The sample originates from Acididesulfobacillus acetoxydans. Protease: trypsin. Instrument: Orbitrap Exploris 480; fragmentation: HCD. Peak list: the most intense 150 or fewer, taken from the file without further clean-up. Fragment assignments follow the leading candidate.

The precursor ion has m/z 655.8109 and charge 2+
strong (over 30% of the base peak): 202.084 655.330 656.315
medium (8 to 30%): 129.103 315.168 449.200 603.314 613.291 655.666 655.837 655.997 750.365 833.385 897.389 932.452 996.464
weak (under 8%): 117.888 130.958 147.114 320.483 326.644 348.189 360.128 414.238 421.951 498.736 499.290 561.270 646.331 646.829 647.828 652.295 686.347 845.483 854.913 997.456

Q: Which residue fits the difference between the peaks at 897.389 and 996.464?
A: The gap is 99.075, which matches valine (V), residue mass 99.068.

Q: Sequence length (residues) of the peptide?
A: It has 13 residues.

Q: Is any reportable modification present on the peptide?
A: Yes. On the peptide: oxidation on M5 and oxidation on M6.

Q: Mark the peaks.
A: 147.11 y1, 348.19 y4, 603.31 y7, 897.39 y9, 449.20 y9²⁺, 996.46 y10, 498.74 y10²⁺, 202.08 b2, 315.17 b3, 414.24 b4, 561.27 b5, 129.10 y1-H2O, 833.39 y9-CH4SO, 932.45 y10-CH4SO

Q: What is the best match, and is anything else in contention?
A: SNIVM[Oxidation]M[Oxidation]GPTGSGK (near certain)